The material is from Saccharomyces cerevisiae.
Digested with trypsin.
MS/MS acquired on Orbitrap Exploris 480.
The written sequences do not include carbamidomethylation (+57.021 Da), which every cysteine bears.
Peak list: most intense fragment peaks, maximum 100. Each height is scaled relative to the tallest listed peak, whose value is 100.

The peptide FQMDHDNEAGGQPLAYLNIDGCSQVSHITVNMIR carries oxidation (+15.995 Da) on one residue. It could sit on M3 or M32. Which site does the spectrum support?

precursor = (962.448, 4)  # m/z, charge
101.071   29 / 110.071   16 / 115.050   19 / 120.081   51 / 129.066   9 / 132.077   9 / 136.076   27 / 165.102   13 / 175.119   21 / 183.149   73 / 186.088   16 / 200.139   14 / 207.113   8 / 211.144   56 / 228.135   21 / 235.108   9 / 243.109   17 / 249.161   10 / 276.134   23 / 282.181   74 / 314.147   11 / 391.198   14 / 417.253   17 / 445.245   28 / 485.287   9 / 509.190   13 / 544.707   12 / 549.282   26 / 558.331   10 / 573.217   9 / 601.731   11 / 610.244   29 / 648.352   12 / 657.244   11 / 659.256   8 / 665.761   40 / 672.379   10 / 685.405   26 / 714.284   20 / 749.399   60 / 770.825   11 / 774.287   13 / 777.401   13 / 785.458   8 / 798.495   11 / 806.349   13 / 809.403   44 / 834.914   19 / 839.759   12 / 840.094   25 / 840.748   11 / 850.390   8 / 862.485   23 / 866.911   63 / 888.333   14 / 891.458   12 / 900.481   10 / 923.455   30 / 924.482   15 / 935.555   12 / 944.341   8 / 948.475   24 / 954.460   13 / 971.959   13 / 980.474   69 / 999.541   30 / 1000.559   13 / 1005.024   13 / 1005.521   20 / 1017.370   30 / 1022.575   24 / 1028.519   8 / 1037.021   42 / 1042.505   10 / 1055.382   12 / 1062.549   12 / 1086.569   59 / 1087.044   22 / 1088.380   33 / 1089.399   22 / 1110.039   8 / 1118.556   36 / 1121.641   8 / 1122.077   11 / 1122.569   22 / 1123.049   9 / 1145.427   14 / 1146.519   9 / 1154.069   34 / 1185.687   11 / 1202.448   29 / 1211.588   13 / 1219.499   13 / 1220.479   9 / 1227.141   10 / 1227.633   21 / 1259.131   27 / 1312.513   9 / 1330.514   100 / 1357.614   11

M32 is the modified position, so the peptide reads FQMDHDNEAGGQPLAYLNIDGCSQVSHITVNM(ox)IR. Ion(s) y15^2+ at 866.911, y17^2+ at 980.474 and b12 at 1330.514: match for M32, no match for M3.

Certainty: secure, 99%
Fragment assignments: 101.07 immonium Q, 110.07 immonium H, 115.05 internal GG, 120.08 immonium F, 129.07 internal AG, 136.08 immonium Y, 175.12 y1, 183.15 internal PL-CO, 186.09 internal GQ, 200.14 internal LN-CO, 207.11 internal AY-CO, 211.14 internal PL, 228.14 internal LN, 235.11 internal AY, 243.11 internal GGQ, 276.13 b2, 282.18 internal PLA, 314.15 internal AGGQ, 391.20 internal YLN, 445.25 internal PLAY, 485.29 y4-CH4SO, 509.19 b8^2+, 544.71 b9^2+, 549.28 y4, 558.33 internal PLAYL, 573.22 b10^2+, 601.73 b11^2+, 648.35 y5, 657.24 b12-NH3^2+, 659.26 b5, 665.76 b12^2+, 685.41 y6-CH4SO, 714.28 b13^2+, 749.40 y6, 770.83 b14^2+, 774.29 b6, 777.40 y14-CH4SO^2+, 806.35 b15^2+, 809.40 y14^2+, 834.91 y15-CH4SO^2+, 839.76 y22^3+, 840.09 y22^3+ isotope, 862.49 y7, 866.91 y15^2+, 888.33 b7, 891.46 y16-CH4SO^2+, 923.46 y16^2+, 948.48 y17-CH4SO^2+, 971.96 y17-NH3^2+, 980.47 y17^2+, 999.54 y8, 1017.37 b8, 1022.58 y9-CH4SO, 1028.52 y18-NH3^2+, 1037.02 y18^2+, 1086.57 y9, 1110.04 y19-NH3^2+, 1118.56 y19^2+, 1121.64 y10-CH4SO, 1145.43 b10, 1154.07 y20^2+, 1202.45 b11, 1227.14 y22-CH4SO^2+, 1227.63 y22-CH4SO^2+ isotope, 1259.13 y22^2+, 1312.51 b12-H2O, 1330.51 b12